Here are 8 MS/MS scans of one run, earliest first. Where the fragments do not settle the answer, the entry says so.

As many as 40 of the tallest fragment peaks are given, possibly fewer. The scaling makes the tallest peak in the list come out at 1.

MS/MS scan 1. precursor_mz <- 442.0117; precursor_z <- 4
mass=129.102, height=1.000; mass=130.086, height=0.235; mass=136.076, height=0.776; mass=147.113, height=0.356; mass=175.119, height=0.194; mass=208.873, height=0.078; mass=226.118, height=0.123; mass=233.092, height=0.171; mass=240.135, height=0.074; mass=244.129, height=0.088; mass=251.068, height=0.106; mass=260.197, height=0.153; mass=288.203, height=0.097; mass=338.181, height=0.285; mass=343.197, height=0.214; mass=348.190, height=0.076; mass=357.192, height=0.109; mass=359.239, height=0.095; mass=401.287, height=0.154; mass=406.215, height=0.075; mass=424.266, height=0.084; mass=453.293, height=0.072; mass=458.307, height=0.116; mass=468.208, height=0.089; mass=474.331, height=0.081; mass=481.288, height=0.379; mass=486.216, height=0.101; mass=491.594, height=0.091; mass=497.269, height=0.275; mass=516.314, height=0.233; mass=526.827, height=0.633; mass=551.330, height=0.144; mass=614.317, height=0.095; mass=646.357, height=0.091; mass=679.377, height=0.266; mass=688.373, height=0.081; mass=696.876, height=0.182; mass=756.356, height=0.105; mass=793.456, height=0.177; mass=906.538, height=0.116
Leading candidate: none found

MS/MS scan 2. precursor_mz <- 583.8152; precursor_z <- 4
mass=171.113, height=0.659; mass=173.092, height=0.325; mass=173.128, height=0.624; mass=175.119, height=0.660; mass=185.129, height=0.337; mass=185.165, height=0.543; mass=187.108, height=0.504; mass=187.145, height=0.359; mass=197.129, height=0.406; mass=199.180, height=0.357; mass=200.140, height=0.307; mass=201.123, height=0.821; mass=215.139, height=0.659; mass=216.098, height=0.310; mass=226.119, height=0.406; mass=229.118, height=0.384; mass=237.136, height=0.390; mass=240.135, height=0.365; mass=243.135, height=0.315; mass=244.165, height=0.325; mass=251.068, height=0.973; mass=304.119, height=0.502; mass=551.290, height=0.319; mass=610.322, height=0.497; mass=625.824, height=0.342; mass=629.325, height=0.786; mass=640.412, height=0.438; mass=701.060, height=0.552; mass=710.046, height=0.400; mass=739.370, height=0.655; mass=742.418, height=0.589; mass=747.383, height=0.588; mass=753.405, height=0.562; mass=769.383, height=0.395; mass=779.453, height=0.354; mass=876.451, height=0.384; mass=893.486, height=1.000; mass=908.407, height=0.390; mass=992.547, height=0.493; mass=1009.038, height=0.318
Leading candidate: VSQEQNGRLDVLVNNAYKGVK selected as M+1, 70%; else VSQEQN[Deamidated]GRLDVLVNNAYKGVK, 10%
Fragment assignments (best match): [(187.108, "b2"), (779.453, "y7"), (876.451, "y8-17"), (893.486, "y8"), (992.547, "y9"), (1009.038, "y18(2+)")]

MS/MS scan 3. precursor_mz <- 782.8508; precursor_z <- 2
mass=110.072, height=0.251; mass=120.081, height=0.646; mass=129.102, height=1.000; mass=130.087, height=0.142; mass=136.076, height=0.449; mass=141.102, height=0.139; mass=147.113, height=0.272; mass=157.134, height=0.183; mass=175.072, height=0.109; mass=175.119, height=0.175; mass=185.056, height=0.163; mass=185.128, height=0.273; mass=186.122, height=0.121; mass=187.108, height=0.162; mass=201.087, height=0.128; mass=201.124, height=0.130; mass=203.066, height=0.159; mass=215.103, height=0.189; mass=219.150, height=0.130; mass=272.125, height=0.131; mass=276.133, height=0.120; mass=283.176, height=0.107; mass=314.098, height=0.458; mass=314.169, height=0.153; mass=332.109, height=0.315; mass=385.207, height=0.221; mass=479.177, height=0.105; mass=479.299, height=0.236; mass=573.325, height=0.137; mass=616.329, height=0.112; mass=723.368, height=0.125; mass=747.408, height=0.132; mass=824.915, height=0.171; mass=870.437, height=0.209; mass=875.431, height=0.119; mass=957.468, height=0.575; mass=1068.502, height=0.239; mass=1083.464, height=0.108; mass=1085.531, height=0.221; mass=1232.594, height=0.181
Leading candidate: DSEFQSFEDFGKK selected as M+1, 99%
Matched intensity: 60%
Fragment assignments: [(120.081, "immonium F"), (129.102, "y1-18"), (130.087, "y1-17"), (147.113, "y1"), (175.072, "a2"), (185.056, "b2-18"), (186.122, "internal GK"), (203.066, "b2"), (276.133, "internal FQ"), (314.098, "b3-18"), (332.109, "b3"), (479.177, "b4"), (479.299, "y4"), (723.368, "y6"), (870.437, "y7"), (957.468, "y8"), (1068.502, "y9-17"), (1085.531, "y9"), (1232.594, "y10")]

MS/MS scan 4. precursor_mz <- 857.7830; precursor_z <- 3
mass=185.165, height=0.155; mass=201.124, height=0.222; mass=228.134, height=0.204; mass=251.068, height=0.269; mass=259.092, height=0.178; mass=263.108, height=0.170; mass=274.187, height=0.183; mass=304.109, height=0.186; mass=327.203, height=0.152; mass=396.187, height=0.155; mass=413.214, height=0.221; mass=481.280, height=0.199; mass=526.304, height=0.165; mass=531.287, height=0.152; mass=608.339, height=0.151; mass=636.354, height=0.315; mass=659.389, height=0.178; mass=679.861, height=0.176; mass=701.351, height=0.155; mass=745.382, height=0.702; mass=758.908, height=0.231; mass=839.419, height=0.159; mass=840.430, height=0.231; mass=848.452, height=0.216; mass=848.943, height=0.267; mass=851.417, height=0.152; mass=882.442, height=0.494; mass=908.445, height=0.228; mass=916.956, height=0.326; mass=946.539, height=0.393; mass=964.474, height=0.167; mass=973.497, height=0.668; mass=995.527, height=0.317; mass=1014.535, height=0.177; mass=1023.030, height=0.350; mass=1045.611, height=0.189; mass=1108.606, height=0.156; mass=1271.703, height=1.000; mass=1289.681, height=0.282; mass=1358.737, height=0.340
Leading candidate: LGQNLVLNSDSASPEVSSLKQEVR selected as M+1, 99%
Matched intensity: 61%; Source protein: Dystonin (pdam_00009389, A0A3M6TLA7); Position in protein: 6787-6810
Fragment assignments: [(201.124, "internal SL"), (228.134, "internal NL"), (274.187, "y2"), (327.203, "internal NLV"), (396.187, "b4-17"), (413.214, "b4"), (526.304, "b5"), (531.287, "y4"), (608.339, "b6-17"), (636.354, "y11(2+)"), (659.389, "y5"), (679.861, "y12(2+)"), (758.908, "y14(2+)"), (851.417, "y16-17(2+)"), (908.445, "y17-17(2+)"), (916.956, "y17(2+)"), (946.539, "y8"), (964.474, "y18-18(2+)"), (973.497, "y18(2+)"), (1014.535, "y19-17(2+)"), (1023.030, "y19(2+)"), (1045.611, "y9"), (1271.703, "y11"), (1358.737, "y12")]

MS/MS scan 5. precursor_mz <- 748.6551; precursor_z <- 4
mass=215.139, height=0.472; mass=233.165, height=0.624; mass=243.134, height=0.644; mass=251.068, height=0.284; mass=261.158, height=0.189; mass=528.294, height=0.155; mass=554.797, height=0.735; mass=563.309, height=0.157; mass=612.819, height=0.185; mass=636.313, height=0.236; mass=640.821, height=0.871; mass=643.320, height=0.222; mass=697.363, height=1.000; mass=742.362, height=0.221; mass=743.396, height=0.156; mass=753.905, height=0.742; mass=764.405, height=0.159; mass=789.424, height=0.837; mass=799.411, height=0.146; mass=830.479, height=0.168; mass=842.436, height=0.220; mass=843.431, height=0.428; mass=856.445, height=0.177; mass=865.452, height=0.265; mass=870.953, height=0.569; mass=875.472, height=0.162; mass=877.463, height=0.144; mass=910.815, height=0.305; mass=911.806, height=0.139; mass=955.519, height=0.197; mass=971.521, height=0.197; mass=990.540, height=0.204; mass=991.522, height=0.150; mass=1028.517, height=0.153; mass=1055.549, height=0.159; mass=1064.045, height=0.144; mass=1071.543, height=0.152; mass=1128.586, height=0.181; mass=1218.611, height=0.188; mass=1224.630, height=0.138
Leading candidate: FLPLHQKADSLYALIGDGQYRATSLGR selected as M+1, 85%
Matched intensity: 49%; Source protein: TLDc domain-containing protein (pdam_00023883, A0A3M6TH16); Position in protein: 135-161
Fragment assignments: [(233.165, "a2"), (261.158, "b2"), (554.797, "y10(2+)"), (640.821, "y12(2+)"), (697.363, "y13(2+)"), (753.905, "y14(2+)"), (789.424, "y15(2+)"), (870.953, "y16(2+)"), (910.815, "y25(3+)"), (1028.517, "y19(2+)"), (1064.045, "y20(2+)")]

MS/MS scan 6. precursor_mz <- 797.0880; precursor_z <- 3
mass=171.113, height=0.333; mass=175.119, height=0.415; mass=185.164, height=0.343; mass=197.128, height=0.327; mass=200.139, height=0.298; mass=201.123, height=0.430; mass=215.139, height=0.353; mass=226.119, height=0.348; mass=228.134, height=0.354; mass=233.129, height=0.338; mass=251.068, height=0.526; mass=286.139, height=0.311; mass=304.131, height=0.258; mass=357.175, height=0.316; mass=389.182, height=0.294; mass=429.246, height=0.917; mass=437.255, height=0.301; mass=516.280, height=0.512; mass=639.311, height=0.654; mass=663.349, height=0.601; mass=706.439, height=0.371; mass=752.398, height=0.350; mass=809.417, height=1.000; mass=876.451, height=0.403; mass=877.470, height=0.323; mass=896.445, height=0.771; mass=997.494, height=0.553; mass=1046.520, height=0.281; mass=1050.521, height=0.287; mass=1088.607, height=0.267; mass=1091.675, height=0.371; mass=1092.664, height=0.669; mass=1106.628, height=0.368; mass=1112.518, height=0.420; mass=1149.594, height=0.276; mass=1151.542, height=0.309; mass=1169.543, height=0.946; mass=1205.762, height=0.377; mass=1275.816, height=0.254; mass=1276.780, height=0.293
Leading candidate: IKVLGPYTFSIGDTSGLSDYVR selected as M+1, 90%
Matched intensity: 39%
Fragment assignments: [(175.119, "y1"), (286.139, "internal IGD"), (437.255, "y3"), (639.311, "y5"), (752.398, "y6"), (809.417, "y7"), (896.445, "y8"), (997.494, "y9"), (1088.607, "b10-18"), (1106.628, "b10"), (1112.518, "y10"), (1151.542, "y11-18"), (1169.543, "y11")]

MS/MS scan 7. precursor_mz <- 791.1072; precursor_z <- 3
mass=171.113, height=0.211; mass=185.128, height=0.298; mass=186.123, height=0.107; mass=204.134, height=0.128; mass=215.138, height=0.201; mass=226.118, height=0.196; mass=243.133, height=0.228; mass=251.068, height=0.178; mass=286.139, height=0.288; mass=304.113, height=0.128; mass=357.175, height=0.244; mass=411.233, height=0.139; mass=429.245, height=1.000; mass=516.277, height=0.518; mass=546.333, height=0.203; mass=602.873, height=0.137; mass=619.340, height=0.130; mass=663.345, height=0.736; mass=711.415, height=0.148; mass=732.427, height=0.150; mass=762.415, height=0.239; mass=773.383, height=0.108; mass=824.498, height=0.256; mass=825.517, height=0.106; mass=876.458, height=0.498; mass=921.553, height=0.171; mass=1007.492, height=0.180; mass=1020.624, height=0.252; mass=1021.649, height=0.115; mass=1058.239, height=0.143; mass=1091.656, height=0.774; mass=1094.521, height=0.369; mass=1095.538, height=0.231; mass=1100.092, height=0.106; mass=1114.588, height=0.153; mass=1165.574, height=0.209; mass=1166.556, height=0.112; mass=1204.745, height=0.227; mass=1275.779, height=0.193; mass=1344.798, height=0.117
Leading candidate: AVDAVVRLPVALASMNVFSPQGK selected as M+2, 99%
Matched intensity: 80%
Fragment assignments: [(171.113, "b2"), (185.128, "internal AL"), (186.123, "y2-18"), (204.134, "y2"), (226.118, "internal PQ"), (286.139, "b3"), (357.175, "b4"), (411.233, "y4-18"), (429.245, "y4"), (516.277, "y5"), (546.333, "b11(2+)"), (602.873, "b12(2+)"), (663.345, "y6"), (711.415, "b7"), (762.415, "y7"), (824.498, "b8"), (876.458, "y8"), (921.553, "b9"), (1007.492, "y9"), (1020.624, "b10"), (1091.656, "b11"), (1094.521, "y10"), (1100.092, "y21(2+)"), (1165.574, "y11"), (1204.745, "b12"), (1275.779, "b13"), (1344.798, "b14-18")]

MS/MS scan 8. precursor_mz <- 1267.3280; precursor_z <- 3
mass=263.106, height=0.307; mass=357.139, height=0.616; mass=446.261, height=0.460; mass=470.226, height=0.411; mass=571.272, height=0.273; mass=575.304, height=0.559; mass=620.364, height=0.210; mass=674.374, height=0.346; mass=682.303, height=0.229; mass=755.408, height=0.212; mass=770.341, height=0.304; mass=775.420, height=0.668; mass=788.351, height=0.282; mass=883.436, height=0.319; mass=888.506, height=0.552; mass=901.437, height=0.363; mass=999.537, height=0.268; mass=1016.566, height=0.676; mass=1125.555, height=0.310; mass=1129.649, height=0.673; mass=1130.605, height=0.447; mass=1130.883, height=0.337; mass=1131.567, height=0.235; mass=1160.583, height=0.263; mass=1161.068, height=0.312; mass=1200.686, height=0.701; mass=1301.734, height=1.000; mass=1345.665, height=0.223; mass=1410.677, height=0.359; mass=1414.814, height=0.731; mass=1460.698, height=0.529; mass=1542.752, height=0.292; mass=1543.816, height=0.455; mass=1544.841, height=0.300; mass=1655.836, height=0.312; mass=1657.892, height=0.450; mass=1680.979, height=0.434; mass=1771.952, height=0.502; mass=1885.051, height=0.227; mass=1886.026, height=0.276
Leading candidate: TGGAAGGSSAAIAQKDAQIQELNNELTALQLTVEGLEK selected as M+3, 90%
Matched intensity: 58%
Fragment assignments: [(446.261, "y4"), (575.304, "y5"), (674.374, "y6"), (770.341, "b11-18"), (775.420, "y7"), (788.351, "b11"), (883.436, "b12-18"), (888.506, "y8"), (901.437, "b12"), (999.537, "y9-17"), (1016.566, "y9"), (1129.649, "y10"), (1200.686, "y11"), (1301.734, "y12"), (1414.814, "y13"), (1542.752, "b18"), (1655.836, "b19"), (1657.892, "y15"), (1771.952, "y16")]

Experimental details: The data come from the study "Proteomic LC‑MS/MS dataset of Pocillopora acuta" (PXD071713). The sample under study is from Pocillopora acuta. Conditions of this sample: material: whole larvae (pool of 10); time: planula larva. The enzyme used for digestion was trypsin. Measured on Q Exactive HF (HCD).